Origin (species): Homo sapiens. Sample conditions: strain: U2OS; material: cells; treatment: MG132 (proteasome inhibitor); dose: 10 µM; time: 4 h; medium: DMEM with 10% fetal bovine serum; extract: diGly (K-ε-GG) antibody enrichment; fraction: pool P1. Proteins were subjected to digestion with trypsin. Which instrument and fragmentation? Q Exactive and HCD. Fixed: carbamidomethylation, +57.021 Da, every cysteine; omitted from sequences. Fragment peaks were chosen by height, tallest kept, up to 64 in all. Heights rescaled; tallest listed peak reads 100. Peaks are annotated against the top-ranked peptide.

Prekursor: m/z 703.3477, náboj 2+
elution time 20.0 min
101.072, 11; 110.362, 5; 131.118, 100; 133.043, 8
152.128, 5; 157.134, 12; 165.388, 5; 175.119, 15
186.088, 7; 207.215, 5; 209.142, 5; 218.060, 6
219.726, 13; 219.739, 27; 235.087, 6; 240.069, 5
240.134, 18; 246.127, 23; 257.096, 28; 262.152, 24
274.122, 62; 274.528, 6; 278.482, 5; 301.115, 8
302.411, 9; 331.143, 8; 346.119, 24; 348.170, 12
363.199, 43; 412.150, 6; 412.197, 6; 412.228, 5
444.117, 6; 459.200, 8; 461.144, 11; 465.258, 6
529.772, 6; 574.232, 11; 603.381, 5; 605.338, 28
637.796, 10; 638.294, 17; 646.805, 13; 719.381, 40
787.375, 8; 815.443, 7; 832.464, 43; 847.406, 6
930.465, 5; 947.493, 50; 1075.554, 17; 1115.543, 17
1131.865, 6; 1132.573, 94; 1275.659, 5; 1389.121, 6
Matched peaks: 101.072 [imm Q], 133.043 [imm C(cam)], 175.119 [y1], 186.088 [int GQ], 218.060 [int CG], 246.127 [a2], 262.152 [y2], 274.122 [b2], 301.115 [int GQD], 331.143 [b3], 346.119 [int CGQ], 363.199 [y3], 459.200 [b4], 461.144 [int CGQD], 529.772 [y8-NH3++], 574.232 [b5], 605.338 [y4], 637.796 [y10-H2O++], 638.294 [y10-NH3++], 646.805 [y10++], 719.381 [y5], 815.443 [y6-NH3], 832.464 [y6], 930.465 [y7-NH3], 947.493 [y7], 1075.554 [y8], 1115.543 [y9-NH3], 1132.573 [y9]
Rank 1: LCGQDLNK[GG]TSR (almost certain)
Modifications: a diglycine remnant of ubiquitin on K8
Chemical formula: C55H96N20O21S
Precursor error: +2.1 ppm
Share of listed intensity explained: 65%
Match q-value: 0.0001
Protein's organism: Homo sapiens
Residues whose order the peaks leave open: none